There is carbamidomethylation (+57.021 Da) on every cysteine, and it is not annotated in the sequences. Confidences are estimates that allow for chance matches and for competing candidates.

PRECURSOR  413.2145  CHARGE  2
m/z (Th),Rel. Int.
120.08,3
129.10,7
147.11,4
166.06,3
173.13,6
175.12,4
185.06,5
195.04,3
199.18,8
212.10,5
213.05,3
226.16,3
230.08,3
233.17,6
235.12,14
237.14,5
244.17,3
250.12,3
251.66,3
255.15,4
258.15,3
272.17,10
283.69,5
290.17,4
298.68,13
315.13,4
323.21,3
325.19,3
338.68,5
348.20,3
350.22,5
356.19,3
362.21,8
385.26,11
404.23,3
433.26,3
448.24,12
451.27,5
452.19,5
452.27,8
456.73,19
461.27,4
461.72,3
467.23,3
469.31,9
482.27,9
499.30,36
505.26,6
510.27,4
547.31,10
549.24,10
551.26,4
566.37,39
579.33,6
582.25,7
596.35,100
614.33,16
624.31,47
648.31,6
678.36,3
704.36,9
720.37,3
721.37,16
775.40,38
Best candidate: DNLHAQK, 50% / another sequence or form, 50%
Observed mass: 824.414 Da
Fragment matches: 129.10 [y1-H2O] | 147.11 [y1] | 213.05 [b2-NH3] | 230.08 [b2] | 258.15 [y2-NH3] | 290.17 [y5-NH3²⁺] | 298.68 [y5²⁺] | 551.26 [b5] | 579.33 [y5-NH3] | 596.35 [y5]
Likely co-fragmented peptide: LLPHANEVSQK, charge 3, m/z 412.56; its peaks: 362.21 [y3] | 461.27 [y4] | 704.36 [y6] | 775.40 [y7]

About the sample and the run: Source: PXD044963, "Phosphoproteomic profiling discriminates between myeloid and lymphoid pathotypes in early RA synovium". The sample derives from Homo sapiens. Enzymatic digestion was performed using trypsin. The instrument used was Q Exactive.